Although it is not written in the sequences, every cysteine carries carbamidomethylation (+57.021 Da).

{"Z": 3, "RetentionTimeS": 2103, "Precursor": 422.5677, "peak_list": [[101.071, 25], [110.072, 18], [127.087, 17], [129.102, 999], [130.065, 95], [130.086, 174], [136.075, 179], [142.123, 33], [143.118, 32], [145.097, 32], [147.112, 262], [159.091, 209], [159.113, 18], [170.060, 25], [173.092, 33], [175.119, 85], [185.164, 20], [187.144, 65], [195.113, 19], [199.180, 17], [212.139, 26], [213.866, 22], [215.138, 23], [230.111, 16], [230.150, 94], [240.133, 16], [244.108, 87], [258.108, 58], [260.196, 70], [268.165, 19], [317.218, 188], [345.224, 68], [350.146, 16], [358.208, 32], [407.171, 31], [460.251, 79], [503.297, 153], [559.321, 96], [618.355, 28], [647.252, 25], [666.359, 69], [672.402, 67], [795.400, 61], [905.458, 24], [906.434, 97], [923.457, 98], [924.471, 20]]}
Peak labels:
* 101.07 = imm(Q)
* 129.10 = y1-H2O
* 130.09 = y1-NH3
* 136.08 = imm(Y)
* 147.11 = y1
* 159.09 = imm(W)
* 159.11 = y3²⁺
* 187.14 = a2
* 212.14 = internal TK-H2O
* 215.14 = b2
* 230.11 = internal QE-CO
* 230.15 = internal TK
* 244.11 = internal WG
* 258.11 = internal QE
* 260.20 = y2
* 317.22 = y3
* 350.15 = internal YW
* 358.21 = internal TKQ
* 407.17 = internal YWG
* 503.30 = y4
* 666.36 = y5
* 795.40 = y6
* 905.46 = y7-H2O
* 906.43 = y7-NH3
* 923.46 = y7
Top hit: ITKQEYWGLK 99%
Modifications: none
Elemental formula: C60H92N14O16
Mass error: -0.2 ppm
Bonds covered: 8 of 9
Neutral mass: 1264.681 Da
Order not shown by the fragments: I1-T2

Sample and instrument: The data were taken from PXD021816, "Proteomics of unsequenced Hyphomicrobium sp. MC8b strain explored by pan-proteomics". Sampled organism(s): Hyphomicrobium sp. MC8b. Recorded for this sample: strain: MC8b; material: cells; medium: mineral minimal medium; time: exponential phase; genome: PRJEB40967. Digestion was done with trypsin. Which instrument? Q Exactive HF.